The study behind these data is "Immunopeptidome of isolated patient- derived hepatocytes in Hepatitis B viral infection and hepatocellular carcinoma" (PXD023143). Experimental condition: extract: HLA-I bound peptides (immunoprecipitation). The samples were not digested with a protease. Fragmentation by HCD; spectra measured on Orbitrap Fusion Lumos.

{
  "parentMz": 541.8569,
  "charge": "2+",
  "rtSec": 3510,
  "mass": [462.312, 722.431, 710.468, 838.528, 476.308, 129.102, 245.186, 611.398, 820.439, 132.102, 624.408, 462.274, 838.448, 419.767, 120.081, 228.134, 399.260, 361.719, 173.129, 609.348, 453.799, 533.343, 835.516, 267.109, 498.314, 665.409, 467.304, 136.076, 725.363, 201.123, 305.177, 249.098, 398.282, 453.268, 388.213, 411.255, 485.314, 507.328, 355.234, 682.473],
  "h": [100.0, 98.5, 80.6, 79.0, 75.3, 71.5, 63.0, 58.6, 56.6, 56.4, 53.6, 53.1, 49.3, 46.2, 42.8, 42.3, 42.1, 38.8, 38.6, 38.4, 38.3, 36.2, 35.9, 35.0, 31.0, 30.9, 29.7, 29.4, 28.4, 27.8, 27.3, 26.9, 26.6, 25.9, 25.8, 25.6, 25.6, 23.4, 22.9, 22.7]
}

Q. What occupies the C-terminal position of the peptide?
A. Leucine or isoleucine, L/I.

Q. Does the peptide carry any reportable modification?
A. None.

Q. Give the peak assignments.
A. y1 at 132.102; y2 at 245.186; y3-H2O at 355.234; b7-NH3++ at 411.255; b7++ at 419.767; b8-H2O++ at 467.304; b8++ at 476.308; b4 at 498.314; precursor-NH3++ at 533.343; b5 at 611.398; a6 at 682.473; b6 at 710.468; b7 at 838.528

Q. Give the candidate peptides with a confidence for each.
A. NRVKIVQLL, probability 99%

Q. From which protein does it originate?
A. Poly [ADP-ribose] polymerase tankyrase-2 (TNKS2, Q9H2K2), residues 222 to 230.

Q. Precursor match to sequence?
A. Using the theoretical m/z of 541.8559, one obtains an error of +1.9 ppm.

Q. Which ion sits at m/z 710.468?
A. For m/z 710.468, the assignment is b6: the first 6 residues (NRVKIV), charge 1+.

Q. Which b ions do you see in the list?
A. b4, b5, b6, b7 and b8.